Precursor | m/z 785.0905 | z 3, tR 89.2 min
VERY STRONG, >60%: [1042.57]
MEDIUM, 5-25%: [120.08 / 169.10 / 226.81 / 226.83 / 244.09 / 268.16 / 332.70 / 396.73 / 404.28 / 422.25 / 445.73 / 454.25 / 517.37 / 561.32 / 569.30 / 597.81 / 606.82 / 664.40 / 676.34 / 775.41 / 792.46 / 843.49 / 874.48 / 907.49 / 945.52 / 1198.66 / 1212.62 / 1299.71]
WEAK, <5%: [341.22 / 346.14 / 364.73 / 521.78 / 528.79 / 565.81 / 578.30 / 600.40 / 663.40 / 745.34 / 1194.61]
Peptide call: [TMTpro]-VLM[Oxidation]QDFTGVPAVVDLAAMR
Assignment confidence: very strong, 99%
Alternatives: n/a
Mods: a TMTpro tag on the N-terminus and oxidation on M3 | Calculated monoisotopic mass: 2352.2506 Da | Error: -0.4 ppm | Intensity explained: 71% | Bond coverage: 14 of 18 | Protein match: Aconitate hydratase (acnA, Q6MIH9) | Location: 85-103 | Species: Bdellovibrio bacteriovorus | Stretches of unproven order: L15-R19
Peak labels:
- 1042.57: y10
- 664.40: b3
- 517.37: b2
- 907.49: b5
- 775.41: y7
- 561.32: y5
- 404.28: b1
- 676.34: y6
- 874.48: y8
- 1198.66: y12
- 945.52: y9
- 792.46: b4
- 268.16: int VPA
- 169.10: int PA
- 843.49: b5-CH4SO
- 1212.62: b8
- 120.08: immonium F
- 1299.71: y13
- 244.09: int QD
- 521.78: y10++
- 600.40: b3-CH4SO
- 1194.61: b8-H2O

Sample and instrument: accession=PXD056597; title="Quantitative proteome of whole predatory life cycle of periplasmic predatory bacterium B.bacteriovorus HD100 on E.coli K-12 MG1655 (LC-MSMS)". The sample was prepared from Bdellovibrio bacteriovorus HD100. Experimental condition: strain: HD100 and K-12 MG1655; material: cell pellet; genotype: wild type; medium: Ca/HEPES buffer. Digest: trypsin. Spectra from Orbitrap Fusion Lumos.